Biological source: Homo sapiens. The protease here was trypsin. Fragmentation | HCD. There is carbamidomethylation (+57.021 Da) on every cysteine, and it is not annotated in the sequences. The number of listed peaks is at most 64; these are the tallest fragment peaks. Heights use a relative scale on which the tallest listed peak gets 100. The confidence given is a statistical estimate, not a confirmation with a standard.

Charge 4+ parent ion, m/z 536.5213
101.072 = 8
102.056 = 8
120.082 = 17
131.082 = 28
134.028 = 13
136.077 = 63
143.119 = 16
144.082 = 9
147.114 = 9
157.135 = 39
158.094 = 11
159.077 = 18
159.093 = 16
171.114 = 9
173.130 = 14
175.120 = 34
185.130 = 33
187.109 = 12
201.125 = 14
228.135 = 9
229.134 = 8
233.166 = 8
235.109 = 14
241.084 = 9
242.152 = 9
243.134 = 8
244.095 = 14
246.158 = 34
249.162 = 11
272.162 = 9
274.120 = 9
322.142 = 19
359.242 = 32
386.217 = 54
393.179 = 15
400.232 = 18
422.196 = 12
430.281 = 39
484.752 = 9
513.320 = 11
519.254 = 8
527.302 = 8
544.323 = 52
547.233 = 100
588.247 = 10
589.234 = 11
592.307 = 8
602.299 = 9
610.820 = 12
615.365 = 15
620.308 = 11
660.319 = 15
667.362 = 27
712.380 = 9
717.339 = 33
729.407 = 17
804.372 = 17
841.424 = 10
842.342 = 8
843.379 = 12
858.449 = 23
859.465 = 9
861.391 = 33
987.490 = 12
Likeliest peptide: IADQCPSSLAIQ(deam)ENANALAR
Chance of being right: 0.70
Alternatives: IADQ(deam)CPSSLAIQENANALAR (confidence 0.30)
Protein match: Fructose-bisphosphate aldolase B (ALDOB, P05062); Protein's organism: Homo sapiens; Neutral mass: 2142.056 Da
Annotation, taking the likeliest candidate:
* 101.072 = immonium Q
* 102.056 = immonium E
* 157.135 = a(2)
* 158.094 = y(1)-NH3
* 175.120 = y(1)
* 185.130 = b(2)
* 229.134 = y(2)-NH3
* 246.158 = y(2)
* 272.162 = a(3)
* 359.242 = y(3)
* 430.281 = y(4)
* 527.302 = y(5)-NH3
* 544.323 = y(5)
* 588.247 = b(5)
* 615.365 = y(6)
* 712.380 = y(7)-NH3
* 729.407 = y(7)
* 841.424 = y(8)-NH3
* 842.342 = b(8)-NH3
* 858.449 = y(8)
* 987.490 = y(9)